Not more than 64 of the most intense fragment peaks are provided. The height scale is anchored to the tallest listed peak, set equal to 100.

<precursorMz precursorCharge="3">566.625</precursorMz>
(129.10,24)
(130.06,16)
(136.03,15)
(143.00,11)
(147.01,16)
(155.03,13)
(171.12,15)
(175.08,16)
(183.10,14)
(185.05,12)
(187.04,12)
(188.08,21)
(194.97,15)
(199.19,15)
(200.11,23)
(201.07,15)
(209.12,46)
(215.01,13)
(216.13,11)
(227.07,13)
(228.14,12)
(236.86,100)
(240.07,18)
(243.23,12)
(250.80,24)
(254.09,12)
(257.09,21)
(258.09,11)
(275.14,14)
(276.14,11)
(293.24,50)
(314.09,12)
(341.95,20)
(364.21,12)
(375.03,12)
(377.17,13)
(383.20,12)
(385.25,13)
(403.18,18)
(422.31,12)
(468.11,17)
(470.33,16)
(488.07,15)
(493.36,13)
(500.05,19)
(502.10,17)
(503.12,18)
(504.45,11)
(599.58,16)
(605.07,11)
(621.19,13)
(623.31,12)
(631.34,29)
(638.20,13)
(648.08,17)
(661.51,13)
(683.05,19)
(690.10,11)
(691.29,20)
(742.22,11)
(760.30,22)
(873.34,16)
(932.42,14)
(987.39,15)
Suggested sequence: HVPS[+79.9663]PLNLEEVQKK (confidence 0.99)
Modifications: phosphorylation on S4
Molecular formula: C72H121N20O25P
Calculated monoisotopic mass: 1696.8549 Da
Explained intensity: 29%
Protein match: SH3-containing GRB2-like protein 3-interacting protein 1 (Sgip1, P0DJJ3)
Location: 368-381
Protein's organism: Rattus norvegicus
Observed mass: 1696.853 Da
Interpreted peaks: y1 = 147.01, y2 = 275.14, y3 = 403.18, y4 = 502.10, y5 = 631.34, y6 = 760.30, y7 = 873.34, y8 = 987.39, b2 = 236.86, y2-H2O = 257.09, b7-H3PO4^2+ = 364.21, a2 = 209.12

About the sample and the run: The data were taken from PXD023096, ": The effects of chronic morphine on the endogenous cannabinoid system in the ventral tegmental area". Source species: Rattus norvegicus. Experimental condition: strain: Sprague Dawley; material: ventral tegmental area tissue; extract: RIPA lysate, SDS-PAGE in-gel trypsin digest. Spectrometer: Orbitrap Fusion Lumos. MS2 resolution: low (0.5 m/z tolerance).